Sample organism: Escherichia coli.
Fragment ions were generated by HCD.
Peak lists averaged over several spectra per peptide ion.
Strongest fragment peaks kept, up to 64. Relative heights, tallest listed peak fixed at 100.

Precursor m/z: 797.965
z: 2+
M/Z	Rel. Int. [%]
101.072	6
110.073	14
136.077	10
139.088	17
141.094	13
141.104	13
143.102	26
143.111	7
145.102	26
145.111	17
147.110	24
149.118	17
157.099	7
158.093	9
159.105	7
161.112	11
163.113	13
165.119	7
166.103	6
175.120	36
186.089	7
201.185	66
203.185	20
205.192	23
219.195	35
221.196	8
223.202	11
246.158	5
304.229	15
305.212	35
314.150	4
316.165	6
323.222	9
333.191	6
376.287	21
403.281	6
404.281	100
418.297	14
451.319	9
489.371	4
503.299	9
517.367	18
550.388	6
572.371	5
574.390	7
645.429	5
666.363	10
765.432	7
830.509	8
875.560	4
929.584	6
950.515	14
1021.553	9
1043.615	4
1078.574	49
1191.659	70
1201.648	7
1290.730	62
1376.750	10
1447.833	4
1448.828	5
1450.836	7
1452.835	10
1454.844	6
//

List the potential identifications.
1. [iTRAQ8plex]-VIGAGQVYGLSAR, probability 0.99

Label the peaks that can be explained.
101.072 Q immonium | 136.077 Y immonium | 158.093 y_1-NH3 | 175.120 y_1 | 186.089 internal-GAG | 246.158 y_2 | 305.212 whole tag | 314.150 internal-GAGQ | 316.165 y_3-NH3 | 333.191 y_3 | 376.287 a_1 | 404.281 b_1 | 489.371 a_2 | 503.299 y_5 | 517.367 b_2 | 574.390 b_3 | 645.429 b_4 | 666.363 y_6 | 765.432 y_7 | 830.509 b_6 | 929.584 b_7 | 950.515 y_9 | 1021.553 y_10 | 1078.574 y_11 | 1191.659 y_12